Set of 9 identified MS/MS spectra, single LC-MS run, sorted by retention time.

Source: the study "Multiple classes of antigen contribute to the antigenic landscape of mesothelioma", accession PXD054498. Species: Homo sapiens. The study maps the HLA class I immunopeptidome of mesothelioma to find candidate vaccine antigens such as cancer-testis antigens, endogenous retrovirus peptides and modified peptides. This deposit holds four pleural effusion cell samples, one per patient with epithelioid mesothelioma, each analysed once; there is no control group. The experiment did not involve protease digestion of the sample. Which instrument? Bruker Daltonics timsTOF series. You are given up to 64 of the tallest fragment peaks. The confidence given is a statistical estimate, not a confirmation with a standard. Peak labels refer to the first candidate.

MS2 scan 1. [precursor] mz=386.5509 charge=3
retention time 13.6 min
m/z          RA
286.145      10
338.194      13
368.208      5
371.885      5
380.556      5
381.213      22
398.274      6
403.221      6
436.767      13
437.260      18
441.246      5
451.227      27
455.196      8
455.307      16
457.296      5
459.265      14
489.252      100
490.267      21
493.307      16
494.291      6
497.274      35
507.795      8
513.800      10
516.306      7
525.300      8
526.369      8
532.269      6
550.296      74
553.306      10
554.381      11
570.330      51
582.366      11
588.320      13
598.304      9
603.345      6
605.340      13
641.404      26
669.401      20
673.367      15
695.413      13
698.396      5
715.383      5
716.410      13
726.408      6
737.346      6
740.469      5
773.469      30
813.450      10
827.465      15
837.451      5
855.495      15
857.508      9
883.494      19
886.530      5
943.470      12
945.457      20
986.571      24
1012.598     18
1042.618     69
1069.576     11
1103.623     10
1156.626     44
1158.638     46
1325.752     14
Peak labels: 286.15: b3, 380.56: p-H2O(3+), 436.77: y6(2+), 455.31: int GIRK, 489.25: y3, 493.31: y7(2+), 553.31: b5-NH3, 570.33: b5, 588.32: y4, 641.40: a6, 669.40: b6, 716.41: y5, 837.45: b7-H2O, 855.50: b7, 1042.62: y8
Putative peptide: DGIRKVWQR
Confidence in the match: confident
Also possible: none
Modifications: none | Calculated mass: 1156.6465 Da | Error: -13.5 ppm | Bond coverage: 7 of 8 | Protein: Arf-GAP with SH3 domain, ANK repeat and PH domain-containing protein 1 (ASAP1, Q9ULH1) | Protein's organism: Homo sapiens

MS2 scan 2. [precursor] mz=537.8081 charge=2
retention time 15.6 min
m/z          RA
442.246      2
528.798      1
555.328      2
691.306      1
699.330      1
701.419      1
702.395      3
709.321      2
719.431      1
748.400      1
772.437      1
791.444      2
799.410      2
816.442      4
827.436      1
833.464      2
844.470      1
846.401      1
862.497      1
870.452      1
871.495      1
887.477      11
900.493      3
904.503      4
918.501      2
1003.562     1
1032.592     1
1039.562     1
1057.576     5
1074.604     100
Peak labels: 442.25: y3-NH3, 528.80: p-H2O(2+), 555.33: y4-NH3, 702.40: y5-NH3, 719.43: y5, 772.44: b7, 816.44: y6-NH3, 833.46: y6, 887.48: y7-NH3, 900.49: b8, 904.50: y7, 1003.56: y8, 1074.60: p
Putative peptide: AVANFIRQR
Confidence in the match: confident
Also possible: none
Modifications: none | Calculated mass: 1073.6094 Da | Error: -7.2 ppm | Bond coverage: 6 of 8 | Protein: DDRGK domain-containing protein 1 (DDRGK1, Q96HY6) | Protein's organism: Homo sapiens

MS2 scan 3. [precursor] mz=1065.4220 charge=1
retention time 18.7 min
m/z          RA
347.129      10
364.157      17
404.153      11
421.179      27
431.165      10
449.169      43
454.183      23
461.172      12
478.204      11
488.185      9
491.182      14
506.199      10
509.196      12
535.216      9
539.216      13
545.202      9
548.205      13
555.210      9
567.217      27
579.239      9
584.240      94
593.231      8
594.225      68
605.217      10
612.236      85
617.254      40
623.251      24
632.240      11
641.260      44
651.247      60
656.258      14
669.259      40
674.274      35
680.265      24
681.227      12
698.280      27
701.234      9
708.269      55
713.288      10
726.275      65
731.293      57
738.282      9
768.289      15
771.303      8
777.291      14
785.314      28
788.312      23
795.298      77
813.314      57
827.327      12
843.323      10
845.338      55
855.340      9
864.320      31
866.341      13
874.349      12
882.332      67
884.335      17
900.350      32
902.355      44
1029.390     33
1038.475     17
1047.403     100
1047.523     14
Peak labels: 421.18: a6, 431.17: b6-H2O, 449.17: b6, 454.18: y5, 584.24: a7, 594.23: b7-H2O, 612.24: b7, 617.25: y6, 641.26: a8, 651.25: b8-H2O, 656.26: y7-H2O, 669.26: b8, 674.27: y7, 698.28: a9, 708.27: b9-H2O, 713.29: y8-H2O, 726.28: b9, 731.29: y8, 785.31: a10, 788.31: y9, 795.30: b10-H2O, 813.31: b10, 827.33: y10-H2O, 845.34: y10, 882.33: b11-H2O, 884.34: y11-H2O, 900.35: b11, 902.36: y11, 1047.40: p-H2O
Putative peptide: YGGGGGYGGSSF
Confidence in the match: confident
Also possible: none
Modifications: none | Calculated mass: 1064.4199 Da | Error: -4.9 ppm | Bond coverage: 11 of 11 | Protein: Heterogeneous nuclear ribonucleoprotein A0 (HNRNPA0, Q13151) | Protein's organism: Homo sapiens

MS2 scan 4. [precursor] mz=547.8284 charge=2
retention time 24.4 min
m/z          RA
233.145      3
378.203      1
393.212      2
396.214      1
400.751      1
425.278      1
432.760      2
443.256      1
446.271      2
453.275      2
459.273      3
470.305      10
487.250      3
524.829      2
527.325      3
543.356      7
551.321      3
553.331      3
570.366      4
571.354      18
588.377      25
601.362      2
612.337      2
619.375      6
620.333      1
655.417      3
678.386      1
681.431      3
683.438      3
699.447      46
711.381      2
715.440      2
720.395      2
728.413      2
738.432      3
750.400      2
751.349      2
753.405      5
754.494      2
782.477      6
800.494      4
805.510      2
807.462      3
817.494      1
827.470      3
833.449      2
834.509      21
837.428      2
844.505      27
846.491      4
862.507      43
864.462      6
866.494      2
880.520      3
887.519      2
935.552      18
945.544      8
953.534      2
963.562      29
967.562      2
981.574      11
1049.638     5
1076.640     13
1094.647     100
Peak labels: 233.15: y2, 378.20: y3-H2O, 393.21: int TKY, 396.21: y3, 453.28: b4-NH3, 470.31: b4, 543.36: a5, 553.33: b5-H2O, 571.35: b5, 681.43: b6-H2O, 699.45: b6, 738.43: y6, 834.51: y7-NH3, 844.51: b7-H2O, 862.51: b7, 935.55: a8, 945.54: b8-H2O, 963.56: b8, 1094.65: p
Putative peptide: SRILTKYTL
Confidence in the match: confident
Also possible: none
Modifications: none | Calculated mass: 1093.6495 Da | Error: -6.7 ppm | Bond coverage: 6 of 8 | Protein: Nucleolar protein 11 (NOL11, Q9H8H0) | Protein's organism: Homo sapiens

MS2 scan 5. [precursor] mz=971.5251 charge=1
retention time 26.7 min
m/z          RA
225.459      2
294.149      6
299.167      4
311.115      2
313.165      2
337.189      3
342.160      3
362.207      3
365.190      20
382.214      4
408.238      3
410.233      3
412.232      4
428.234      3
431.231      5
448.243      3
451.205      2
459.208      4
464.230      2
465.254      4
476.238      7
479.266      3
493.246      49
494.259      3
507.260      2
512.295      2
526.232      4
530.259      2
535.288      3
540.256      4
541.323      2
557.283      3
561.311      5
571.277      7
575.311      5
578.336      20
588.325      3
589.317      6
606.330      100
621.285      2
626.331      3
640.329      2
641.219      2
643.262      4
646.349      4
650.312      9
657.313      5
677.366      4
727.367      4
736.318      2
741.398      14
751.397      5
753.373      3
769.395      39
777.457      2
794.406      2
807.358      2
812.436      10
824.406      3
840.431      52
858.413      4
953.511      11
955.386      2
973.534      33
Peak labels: 294.15: b3, 299.17: int VAQ, 365.19: b4, 465.25: a5, 493.25: b5, 578.34: a6, 588.33: b6-H2O, 606.33: b6, 741.40: a7, 769.40: b7, 777.46: y7, 812.44: a8, 840.43: b8, 953.51: p-H2O
Putative peptide: GHVAQIYAI
Confidence in the match: confident
Also possible: none
Modifications: none | Calculated mass: 970.5236 Da | Error: -6.0 ppm | Bond coverage: 7 of 8 | Protein: Small ribosomal subunit protein uS9 (RPS16, P62249) | Protein's organism: Homo sapiens

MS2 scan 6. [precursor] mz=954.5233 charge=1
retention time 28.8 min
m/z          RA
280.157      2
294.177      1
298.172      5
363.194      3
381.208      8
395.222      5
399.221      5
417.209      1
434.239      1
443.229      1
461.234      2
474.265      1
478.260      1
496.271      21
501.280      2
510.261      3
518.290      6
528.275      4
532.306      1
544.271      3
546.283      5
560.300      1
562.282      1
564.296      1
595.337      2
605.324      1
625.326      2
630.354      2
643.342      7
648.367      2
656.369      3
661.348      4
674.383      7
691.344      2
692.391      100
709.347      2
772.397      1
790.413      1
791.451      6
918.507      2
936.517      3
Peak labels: 280.16: int PVT-H2O, 294.18: y2, 298.17: int PVT, 395.22: y3, 399.22: int PVTT, 478.26: y4-H2O, 496.27: y4, 532.31: a5, 546.28: int PVTTF, 560.30: b5, 595.34: y5, 643.34: b6-H2O, 661.35: b6, 674.38: y6-H2O, 692.39: y6, 790.41: b7-H2O, 791.45: y7, 936.52: p-H2O
Putative peptide: YVPVTTFK
Confidence in the match: confident
Also possible: none
Modifications: none | Calculated mass: 953.5222 Da | Error: -6.5 ppm | Bond coverage: 6 of 7 | Protein: Large ribosomal subunit protein eL31 (RPL31, P62899) | Protein's organism: Homo sapiens

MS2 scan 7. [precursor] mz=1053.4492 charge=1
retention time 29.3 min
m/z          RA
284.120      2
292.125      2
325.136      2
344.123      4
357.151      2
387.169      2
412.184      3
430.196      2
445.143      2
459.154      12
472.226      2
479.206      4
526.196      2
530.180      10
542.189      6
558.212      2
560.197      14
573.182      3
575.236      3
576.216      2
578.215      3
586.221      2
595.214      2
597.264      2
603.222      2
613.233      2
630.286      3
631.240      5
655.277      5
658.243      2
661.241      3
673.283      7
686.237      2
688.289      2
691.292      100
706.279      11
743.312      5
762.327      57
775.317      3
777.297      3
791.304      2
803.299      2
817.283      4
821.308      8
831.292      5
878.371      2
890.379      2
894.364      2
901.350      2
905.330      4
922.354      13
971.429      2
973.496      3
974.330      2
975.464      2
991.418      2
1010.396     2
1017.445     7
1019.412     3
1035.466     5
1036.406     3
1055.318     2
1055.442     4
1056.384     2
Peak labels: 284.12: int APD, 292.13: b2, 344.12: int PDM, 412.18: int QAPD, 459.15: int PDMD, 479.21: y4, 558.21: b5-NH3, 560.20: int PDMDT, 575.24: b5, 576.22: y5-H2O, 673.28: y6-H2O, 691.29: y6, 706.28: b6, 762.33: y7, 803.30: b7-H2O, 821.31: b7, 890.38: y8, 894.36: a8, 905.33: b8-NH3, 922.35: b8, 1036.41: p-NH3
Putative peptide: YQAPDMDTL
Confidence in the match: confident
Also possible: none
Modifications: none | Calculated mass: 1052.4485 Da | Error: -6.2 ppm | Bond coverage: 7 of 8 | Protein: NF-kappa-B essential modulator (IKBKG, Q9Y6K9) | Protein's organism: Homo sapiens

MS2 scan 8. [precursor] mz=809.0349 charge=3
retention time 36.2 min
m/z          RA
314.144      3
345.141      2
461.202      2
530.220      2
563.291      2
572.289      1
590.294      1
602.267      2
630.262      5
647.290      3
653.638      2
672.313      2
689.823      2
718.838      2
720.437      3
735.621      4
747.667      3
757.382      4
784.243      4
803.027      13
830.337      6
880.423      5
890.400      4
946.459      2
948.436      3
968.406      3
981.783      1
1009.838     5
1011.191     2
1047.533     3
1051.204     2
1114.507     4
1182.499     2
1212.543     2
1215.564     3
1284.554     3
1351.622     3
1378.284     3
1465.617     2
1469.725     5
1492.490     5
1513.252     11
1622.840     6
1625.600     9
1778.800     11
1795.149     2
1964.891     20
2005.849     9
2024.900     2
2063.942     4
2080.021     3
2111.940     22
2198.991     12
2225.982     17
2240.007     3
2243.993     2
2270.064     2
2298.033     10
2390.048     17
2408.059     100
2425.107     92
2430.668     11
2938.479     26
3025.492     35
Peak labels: 314.14: b3, 345.14: y2, 461.20: b4, 530.22: y4, 630.26: b5-NH3, 647.29: b5, 803.03: p-H2O(3+), 830.34: y6, 948.44: b15(2+), 1182.50: y9, 1465.62: y11, 1778.80: y14, 1964.89: y15, 2063.94: b17-NH3, 2111.94: y16, 2225.98: b18-H2O, 2240.01: y17, 2243.99: b18
Putative peptide: QGQFWGQKPWSQHYHQGYY
Confidence in the match: confident
Also possible: none
Modifications: none | Calculated mass: 2424.0824 Da | Error: +0.2 ppm | Bond coverage: 10 of 18 | Protein: Heterogeneous nuclear ribonucleoprotein U (HNRNPU, Q00839) | Protein's organism: Homo sapiens

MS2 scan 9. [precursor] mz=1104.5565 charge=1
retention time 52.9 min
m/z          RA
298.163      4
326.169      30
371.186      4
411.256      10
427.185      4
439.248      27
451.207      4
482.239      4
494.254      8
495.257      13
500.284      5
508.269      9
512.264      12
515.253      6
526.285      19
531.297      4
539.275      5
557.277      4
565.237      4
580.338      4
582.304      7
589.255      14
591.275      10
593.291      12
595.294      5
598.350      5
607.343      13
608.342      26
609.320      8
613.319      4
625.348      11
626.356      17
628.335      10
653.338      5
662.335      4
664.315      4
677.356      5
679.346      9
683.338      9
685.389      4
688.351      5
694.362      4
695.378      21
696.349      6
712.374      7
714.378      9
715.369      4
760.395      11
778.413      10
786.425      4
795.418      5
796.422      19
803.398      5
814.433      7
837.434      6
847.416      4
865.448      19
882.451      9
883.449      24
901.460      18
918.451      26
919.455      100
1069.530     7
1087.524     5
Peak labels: 494.25: b5-H2O, 512.26: b5, 593.29: y5, 607.34: b6-H2O, 625.35: b6, 688.35: y6-H2O, 694.36: b7-H2O, 712.37: b7, 795.42: b8-H2O, 803.40: y7-H2O, 882.45: b9-H2O, 918.45: y8, 1087.52: p-NH3
Putative peptide: SVPDILSTSW
Confidence in the match: probable
Also possible: none
Modifications: none | Calculated mass: 1103.5499 Da | Error: -0.6 ppm | Bond coverage: 4 of 9 | Protein: Mucin-16 (MUC16, Q8WXI7) | Protein's organism: Homo sapiens